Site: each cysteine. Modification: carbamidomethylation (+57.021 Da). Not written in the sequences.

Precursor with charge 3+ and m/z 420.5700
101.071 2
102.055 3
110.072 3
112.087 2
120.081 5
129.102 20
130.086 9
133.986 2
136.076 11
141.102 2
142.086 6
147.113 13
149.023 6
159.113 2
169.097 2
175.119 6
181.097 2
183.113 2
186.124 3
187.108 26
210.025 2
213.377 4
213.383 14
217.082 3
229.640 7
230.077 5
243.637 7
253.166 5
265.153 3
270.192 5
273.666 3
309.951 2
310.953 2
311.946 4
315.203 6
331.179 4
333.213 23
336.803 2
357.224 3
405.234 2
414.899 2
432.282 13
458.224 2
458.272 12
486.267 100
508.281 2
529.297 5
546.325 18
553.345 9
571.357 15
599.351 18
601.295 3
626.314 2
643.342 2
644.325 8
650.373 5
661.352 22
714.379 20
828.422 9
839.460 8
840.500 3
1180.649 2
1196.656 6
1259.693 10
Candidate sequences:
* LSRELQEKEK, 85%
PTMs: none; Monoisotopic mass: 1258.6881 Da; Intensity explained: 48%; Bonds covered: 4 of 9; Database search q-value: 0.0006; Protein match: Myomegalin (PDE4DIP, Q5VU43); Residues: 1569-1578; Precursor neutral mass: 1258.688 Da
Assignments:
101.07: imm Q
102.06: imm E
112.09: imm R-NH3
129.10: y1-H2O
130.09: y1-NH3
147.11: y1
183.11: b2-H2O
243.64: b4²⁺
331.18: y5²⁺
357.22: b3
414.90: parent-NH3³⁺
458.27: a4
486.27: b4
571.36: a5
599.35: b5
643.34: y5-H2O
644.33: y5-NH3
661.35: y5
1259.69: parent

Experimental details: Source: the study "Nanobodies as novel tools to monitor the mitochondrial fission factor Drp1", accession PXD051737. Sample origin: Homo sapiens. Experimental condition: strain: HEK293; material: cell lysate pull-down (bound fraction); extract: nanotrap immunoprecipitation. Enzymatic digestion was performed using trypsin. Analysis was carried out on Q Exactive HF. Note that fragments of known charge are reported as if singly charged.